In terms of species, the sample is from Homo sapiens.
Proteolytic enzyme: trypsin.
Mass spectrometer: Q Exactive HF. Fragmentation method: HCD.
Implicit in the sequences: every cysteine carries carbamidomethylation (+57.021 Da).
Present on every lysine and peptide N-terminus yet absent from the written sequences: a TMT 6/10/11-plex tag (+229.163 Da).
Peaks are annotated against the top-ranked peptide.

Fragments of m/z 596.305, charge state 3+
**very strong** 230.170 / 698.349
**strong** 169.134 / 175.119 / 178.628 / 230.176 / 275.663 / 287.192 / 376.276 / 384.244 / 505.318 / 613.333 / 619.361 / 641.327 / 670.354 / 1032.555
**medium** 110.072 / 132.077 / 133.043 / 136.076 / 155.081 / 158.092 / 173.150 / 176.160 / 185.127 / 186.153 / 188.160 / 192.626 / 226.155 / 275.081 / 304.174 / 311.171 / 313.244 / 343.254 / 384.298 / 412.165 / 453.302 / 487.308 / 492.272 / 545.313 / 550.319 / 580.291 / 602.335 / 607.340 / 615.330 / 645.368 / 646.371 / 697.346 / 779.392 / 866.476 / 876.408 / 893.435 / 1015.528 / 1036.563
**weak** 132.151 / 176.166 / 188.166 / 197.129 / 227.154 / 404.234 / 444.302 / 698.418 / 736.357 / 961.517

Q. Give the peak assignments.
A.
376.28: y(1)
505.32: y(2)
619.36: y(3)
779.39: y(4)
893.44: y(5)
287.19: b(1)
384.24: b(2)
641.33: b(4)
698.35: b(5)
487.31: y(2)-H2O
602.34: y(3)-NH3
876.41: y(5)-NH3
453.30: a(3)
613.33: a(4)
670.35: a(5)
311.17: int PVN
412.17: int PPCG
133.04: C(cam) immonium
230.17: tag ion

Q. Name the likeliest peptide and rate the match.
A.
1. GPPCGPVNCNEK (confidence 99%)

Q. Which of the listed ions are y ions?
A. y1, y2, y3, y4 and y5.